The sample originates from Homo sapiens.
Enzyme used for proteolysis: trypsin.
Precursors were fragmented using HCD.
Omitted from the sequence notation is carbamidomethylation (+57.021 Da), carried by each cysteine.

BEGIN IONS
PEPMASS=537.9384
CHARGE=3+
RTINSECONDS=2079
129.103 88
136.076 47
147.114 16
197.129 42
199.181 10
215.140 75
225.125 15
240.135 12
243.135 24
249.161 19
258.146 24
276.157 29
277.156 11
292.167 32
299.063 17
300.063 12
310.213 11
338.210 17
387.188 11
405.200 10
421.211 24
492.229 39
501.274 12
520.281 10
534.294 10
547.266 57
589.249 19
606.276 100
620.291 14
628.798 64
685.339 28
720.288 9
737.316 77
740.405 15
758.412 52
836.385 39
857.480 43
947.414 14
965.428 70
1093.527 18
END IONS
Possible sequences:
1. ELIYKEVMNSEEK: 99%
Theoretical neutral mass: 1610.7862 Da; Precursor error: +4.5 ppm; Matched intensity: 90%; Protein: Mitogen-activated protein kinase 10 (MAPK10, P53779); Protein positions: 392-404; Measured neutral mass: 1610.793 Da
Explained peaks:
129.103 y1-H2O+
136.076 Y immonium
147.114 y1+
215.140 a2+
225.125 b2-H2O+
243.135 b2+
249.161 IY-CO internal
258.146 y2-H2O+
276.157 y2+
277.156 IY internal
292.167 YK internal
338.210 b3-H2O+
387.188 y3-H2O+
405.200 y3+
421.211 YKE internal
492.229 y4+
501.274 b4-H2O+
520.281 YKEV internal
534.294 IYKE internal
547.266 y9++
589.249 y5-NH3+
606.276 y5+
620.291 y10-NH3++
628.798 y10++
685.339 y11++
720.288 y6-NH3+
737.316 y6+
758.412 b6-H2O+
836.385 y7+
857.480 b7-H2O+
947.414 y8-H2O+
965.428 y8+
1093.527 y9+